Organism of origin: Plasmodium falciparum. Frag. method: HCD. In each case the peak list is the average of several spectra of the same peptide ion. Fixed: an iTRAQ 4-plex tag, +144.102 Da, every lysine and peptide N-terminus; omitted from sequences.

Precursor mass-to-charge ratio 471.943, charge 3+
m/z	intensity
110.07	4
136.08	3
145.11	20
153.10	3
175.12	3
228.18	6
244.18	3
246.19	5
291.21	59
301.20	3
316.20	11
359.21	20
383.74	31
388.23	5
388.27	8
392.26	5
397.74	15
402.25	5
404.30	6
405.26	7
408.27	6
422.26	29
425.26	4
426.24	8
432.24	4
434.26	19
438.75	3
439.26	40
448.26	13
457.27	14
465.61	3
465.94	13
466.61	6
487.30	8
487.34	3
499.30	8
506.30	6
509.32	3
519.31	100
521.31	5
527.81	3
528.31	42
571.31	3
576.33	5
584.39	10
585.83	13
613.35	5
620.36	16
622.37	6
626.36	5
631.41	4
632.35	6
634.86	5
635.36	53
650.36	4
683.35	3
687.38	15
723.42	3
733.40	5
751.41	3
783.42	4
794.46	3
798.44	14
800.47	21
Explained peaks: y1+ +K (291.21) | y2+ +M (422.26) | y3+ +P (519.31) | y4+ +T (620.36) | y5+ +Y (783.42) | y6++ +K (528.31) | y7++ +D (585.83) | b1+ +V (244.18) | b2+ +D (359.21) | b3+ +K (631.41) | b3++ (316.20) | b4+ +Y (794.46) | b4++ (397.74) | b5++ +T (448.26) | b5-H2O++ (439.26) | parent-H2O+++ (465.94) | int. DK (388.23) | imm. Y (136.08) | cleaved tag (145.11)
Suggested sequence: VDKYTPMK [0.99]